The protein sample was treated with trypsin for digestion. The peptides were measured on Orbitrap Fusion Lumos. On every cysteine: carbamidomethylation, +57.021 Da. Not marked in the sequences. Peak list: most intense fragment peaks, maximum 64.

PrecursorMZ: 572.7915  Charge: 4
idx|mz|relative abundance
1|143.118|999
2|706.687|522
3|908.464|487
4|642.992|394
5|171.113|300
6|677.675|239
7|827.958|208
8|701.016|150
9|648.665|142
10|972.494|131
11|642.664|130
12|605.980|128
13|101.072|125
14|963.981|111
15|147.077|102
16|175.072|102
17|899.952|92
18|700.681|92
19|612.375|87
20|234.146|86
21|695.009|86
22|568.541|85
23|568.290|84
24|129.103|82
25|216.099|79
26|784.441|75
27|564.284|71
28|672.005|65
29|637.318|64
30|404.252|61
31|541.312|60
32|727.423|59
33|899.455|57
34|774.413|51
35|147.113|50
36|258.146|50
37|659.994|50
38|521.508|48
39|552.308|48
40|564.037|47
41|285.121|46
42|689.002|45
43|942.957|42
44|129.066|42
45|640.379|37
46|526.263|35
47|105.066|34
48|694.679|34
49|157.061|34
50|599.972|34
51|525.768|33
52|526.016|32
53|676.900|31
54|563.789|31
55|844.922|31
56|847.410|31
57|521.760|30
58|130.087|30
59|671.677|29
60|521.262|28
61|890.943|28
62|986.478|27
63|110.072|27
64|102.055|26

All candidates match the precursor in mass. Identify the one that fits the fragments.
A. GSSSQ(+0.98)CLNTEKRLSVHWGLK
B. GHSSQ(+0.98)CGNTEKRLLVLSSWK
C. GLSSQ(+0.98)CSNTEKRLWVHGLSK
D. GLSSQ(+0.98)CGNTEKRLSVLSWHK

Result: C, GLSSQ(+0.98)CSNTEKRLWVHGLSK. Per candidate, the matched b and y ions number 6 for A, 1 for B, 18 for C and 9 for D.

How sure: fairly high, 85%
Runners-up: GLSSQCSN(+0.98)TEKRLWVHGLSK (very low, 10%)
Fragment annotation (best match):
| m/z | ion |
|---|---|
| 102.055 | E immonium |
| 110.072 | H immonium |
| 129.103 | y1-H2O |
| 130.087 | y1-NH3 |
| 143.118 | a2 |
| 147.077 | int(SS-CO) |
| 147.113 | y1 |
| 157.061 | int(SS-H2O) |
| 171.113 | b2 |
| 175.072 | int(SS) |
| 216.099 | int(NT) |
| 234.146 | y2 |
| 258.146 | b3 |
| 404.252 | y4 |
| 541.312 | y5 |
| 552.308 | y14+++ |
| 568.290 | p-H2O++++ |
| 568.541 | p-NH3++++ |
| 612.375 | y10++ |
| 640.379 | y6 |
| 648.665 | y16+++ |
| 676.900 | y11++ |
| 677.675 | y17+++ |
| 706.687 | y18+++ |
| 727.423 | y12++ |
| 784.441 | y13++ |
| 827.958 | y14++ |
| 899.455 | y15-NH3++ |
| 899.952 | y15-NH3++ isotope |
| 942.957 | b16++ |
| 963.981 | y16-NH3++ |
| 972.494 | y16++ |